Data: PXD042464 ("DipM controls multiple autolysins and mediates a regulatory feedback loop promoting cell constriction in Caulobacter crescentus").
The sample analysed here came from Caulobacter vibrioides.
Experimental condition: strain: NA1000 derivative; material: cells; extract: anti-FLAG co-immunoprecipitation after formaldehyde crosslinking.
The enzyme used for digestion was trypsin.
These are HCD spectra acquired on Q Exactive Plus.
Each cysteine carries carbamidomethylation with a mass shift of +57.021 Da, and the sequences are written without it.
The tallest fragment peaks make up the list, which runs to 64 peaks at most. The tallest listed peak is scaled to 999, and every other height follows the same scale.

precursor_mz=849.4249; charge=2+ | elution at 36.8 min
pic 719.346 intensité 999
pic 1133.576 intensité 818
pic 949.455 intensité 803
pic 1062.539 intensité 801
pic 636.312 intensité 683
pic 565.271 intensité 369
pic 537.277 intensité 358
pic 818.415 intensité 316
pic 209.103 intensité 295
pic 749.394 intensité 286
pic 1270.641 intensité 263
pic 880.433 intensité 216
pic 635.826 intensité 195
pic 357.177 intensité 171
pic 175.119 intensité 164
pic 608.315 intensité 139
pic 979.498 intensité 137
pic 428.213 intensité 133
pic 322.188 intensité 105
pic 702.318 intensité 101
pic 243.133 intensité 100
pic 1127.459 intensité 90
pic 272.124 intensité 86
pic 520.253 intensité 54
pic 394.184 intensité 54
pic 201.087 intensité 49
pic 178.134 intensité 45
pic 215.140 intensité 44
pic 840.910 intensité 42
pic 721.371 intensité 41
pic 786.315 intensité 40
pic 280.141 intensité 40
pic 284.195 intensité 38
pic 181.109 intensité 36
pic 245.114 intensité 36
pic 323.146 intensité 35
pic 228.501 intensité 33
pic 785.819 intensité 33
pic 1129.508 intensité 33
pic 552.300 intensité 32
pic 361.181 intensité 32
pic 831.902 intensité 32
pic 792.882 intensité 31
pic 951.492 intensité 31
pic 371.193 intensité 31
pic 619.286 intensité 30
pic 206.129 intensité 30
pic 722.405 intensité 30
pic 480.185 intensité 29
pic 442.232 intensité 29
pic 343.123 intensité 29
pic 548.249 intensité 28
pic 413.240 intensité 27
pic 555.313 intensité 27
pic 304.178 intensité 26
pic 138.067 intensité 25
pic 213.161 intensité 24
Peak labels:
- 175.119: y1+
- 361.181: y3+
- 719.346: y7+
- 818.415: y8+
- 949.455: y9+
- 1062.539: y10+
- 1270.641: y12+
- 635.826: y12++
- 792.882: y15++
- 243.133: b2+
- 357.177: b3+
- 428.213: b4+
- 565.271: b5+
- 636.312: b6+
- 749.394: b7+
- 880.433: b8+
- 979.498: b9+
- 1133.576: b11+
- 702.318: y7-NH3+
- 548.249: b5-NH3+
- 619.286: b6-NH3+
- 215.140: a2+
- 537.277: a5+
- 608.315: a6+
- 840.910: prec-NH3++
- 181.109: AH-CO internal
- 209.103: AH internal
- 280.141: AHA internal
- 322.188: HAI internal
- 323.146: NAH internal
- 394.184: NAHA internal
Shortlist:
1) LENAHAIMVPGGFGER | 99%
Modified residues: none | Mass error: -0.2 ppm | Bond coverage: 12 of 15 | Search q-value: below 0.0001 | From protein: CTP synthase (pyrG, B8GW64) | Residues: 350-365 | Species: Caulobacter vibrioides